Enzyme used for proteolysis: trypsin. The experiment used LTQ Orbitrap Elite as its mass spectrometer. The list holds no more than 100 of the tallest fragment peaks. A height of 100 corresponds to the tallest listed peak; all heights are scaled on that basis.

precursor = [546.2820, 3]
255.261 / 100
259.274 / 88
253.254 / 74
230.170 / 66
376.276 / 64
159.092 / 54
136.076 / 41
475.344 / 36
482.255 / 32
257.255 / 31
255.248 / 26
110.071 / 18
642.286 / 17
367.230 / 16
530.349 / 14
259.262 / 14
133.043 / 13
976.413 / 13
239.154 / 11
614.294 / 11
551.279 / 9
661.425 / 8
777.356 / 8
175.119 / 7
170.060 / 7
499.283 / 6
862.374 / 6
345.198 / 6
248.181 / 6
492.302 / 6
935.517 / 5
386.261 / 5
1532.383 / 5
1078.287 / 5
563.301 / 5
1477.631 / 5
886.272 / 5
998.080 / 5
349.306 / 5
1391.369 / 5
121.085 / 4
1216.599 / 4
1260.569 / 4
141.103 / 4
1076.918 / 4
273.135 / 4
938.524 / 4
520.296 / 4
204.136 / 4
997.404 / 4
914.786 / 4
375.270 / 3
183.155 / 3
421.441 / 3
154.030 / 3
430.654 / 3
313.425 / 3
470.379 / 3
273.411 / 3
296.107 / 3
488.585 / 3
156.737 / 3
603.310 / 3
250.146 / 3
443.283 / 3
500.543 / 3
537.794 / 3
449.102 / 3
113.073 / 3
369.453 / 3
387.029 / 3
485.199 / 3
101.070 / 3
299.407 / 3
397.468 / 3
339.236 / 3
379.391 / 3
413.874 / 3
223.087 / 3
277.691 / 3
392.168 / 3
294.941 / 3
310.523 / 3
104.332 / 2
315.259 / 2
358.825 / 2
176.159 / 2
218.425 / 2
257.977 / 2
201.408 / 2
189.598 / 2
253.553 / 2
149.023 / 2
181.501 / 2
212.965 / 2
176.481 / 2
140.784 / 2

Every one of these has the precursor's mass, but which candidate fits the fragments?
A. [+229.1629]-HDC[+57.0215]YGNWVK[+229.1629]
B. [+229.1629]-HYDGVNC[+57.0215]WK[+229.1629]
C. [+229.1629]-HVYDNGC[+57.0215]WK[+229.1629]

Candidate A.

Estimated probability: 99%
Matched peaks:
immonium H 110.07
immonium C(cam) 133.04
immonium Y 136.08
immonium W 159.09
whole tag 230.17
a1 339.24
b1 367.23
y1 376.28
y2 475.34
b2 482.26
a3 614.29
b3 642.29
y3 661.43
b5 862.37
b6 976.41